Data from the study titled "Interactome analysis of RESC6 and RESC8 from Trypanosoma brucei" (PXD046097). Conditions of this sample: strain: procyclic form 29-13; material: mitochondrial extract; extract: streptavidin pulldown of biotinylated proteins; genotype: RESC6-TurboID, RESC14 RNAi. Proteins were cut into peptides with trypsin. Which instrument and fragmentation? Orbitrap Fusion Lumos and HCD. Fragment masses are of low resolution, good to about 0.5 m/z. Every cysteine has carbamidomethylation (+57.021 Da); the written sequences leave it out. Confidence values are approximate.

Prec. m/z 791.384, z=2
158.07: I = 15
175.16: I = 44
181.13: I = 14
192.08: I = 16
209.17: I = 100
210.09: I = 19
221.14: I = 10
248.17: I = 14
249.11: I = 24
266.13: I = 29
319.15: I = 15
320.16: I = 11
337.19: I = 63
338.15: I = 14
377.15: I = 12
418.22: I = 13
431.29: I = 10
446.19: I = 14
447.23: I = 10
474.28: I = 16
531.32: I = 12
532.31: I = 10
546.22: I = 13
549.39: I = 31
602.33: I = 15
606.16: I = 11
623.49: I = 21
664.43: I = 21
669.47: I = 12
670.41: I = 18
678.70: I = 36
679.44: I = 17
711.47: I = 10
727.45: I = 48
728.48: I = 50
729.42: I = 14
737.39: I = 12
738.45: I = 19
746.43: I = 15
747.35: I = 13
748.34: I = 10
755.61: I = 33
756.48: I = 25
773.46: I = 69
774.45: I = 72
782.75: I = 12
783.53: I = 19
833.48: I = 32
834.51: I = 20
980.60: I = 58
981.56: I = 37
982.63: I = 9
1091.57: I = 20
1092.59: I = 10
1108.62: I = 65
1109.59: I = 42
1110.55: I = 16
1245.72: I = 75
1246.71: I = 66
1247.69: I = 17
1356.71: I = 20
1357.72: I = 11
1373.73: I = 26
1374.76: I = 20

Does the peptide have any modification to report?
No modifications to list.

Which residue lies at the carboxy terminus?
Arginine, written R.

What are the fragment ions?
158.07: y1-NH3, 175.16: y1, 181.13: a2, 209.17: b2, 319.15: b3-H2O, 337.19: b3, 418.22: y3, 474.28: b4, 531.32: y4, 602.33: b5, 623.49: y10++, 746.43: y6, 833.48: y7, 834.51: y7 M+1, 980.60: y8, 981.56: y8 M+1, 1091.57: y9-NH3, 1092.59: y9-NH3 M+1, 1108.62: y9, 1109.59: y9 M+1, 1245.72: y10, 1246.71: y10 M+1, 1356.71: y11-NH3, 1357.72: y11-NH3 M+1, 1373.73: y11, 1374.76: y11 M+1

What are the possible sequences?
AHQHQFSSQLQDR
ID confidence: very strong
Could also be: none in contention

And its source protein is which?
Uncharacterized protein (Tb11.02.0800, Q386I2), residues 1241 to 1253.